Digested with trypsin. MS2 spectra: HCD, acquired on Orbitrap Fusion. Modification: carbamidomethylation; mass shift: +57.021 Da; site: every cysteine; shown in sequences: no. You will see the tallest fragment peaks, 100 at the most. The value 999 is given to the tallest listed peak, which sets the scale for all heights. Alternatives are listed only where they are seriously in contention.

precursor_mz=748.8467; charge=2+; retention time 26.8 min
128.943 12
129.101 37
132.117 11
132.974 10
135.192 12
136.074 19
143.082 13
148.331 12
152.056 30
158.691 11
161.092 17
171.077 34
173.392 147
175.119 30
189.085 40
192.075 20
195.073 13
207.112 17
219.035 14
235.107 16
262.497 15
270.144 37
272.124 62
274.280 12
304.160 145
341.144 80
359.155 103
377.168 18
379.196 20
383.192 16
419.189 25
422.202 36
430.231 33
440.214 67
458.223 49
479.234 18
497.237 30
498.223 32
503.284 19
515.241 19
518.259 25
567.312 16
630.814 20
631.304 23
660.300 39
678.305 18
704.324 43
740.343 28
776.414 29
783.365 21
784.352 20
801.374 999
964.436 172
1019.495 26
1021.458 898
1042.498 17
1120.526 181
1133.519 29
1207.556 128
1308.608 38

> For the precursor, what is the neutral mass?
First m/z − 1.00728, then × 2: 1495.679 Da.

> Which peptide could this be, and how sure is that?
  TSTSVGYPGEVDER	high

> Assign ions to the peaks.
mz,ion
136.074,Y immonium
161.092,a2
171.077,b2-H2O
175.119,y1
189.085,b2
272.124,b3-H2O
304.160,y2
359.155,b4-H2O
377.168,b4
383.192,int(PGEV)
419.189,y3
458.223,b5-H2O
498.223,int(PGEVD)
515.241,b6-H2O
518.259,y4
678.305,b7-H2O
704.324,y6
740.343,p-NH3++
783.365,y7-H2O
784.352,y7-NH3
801.374,y7
964.436,y8
1021.458,y9
1120.526,y10
1207.556,y11
1308.608,y12

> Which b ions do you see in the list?
b2 and b4.

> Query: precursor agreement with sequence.
The m/z should be 748.8468 in theory, so the error is -0.1 ppm.

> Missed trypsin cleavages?
Missed cleavages: none.

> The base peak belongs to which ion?
The ion at m/z 801.374 is y7, corresponding to the last 7 residues (PGEVDER), charge 1+.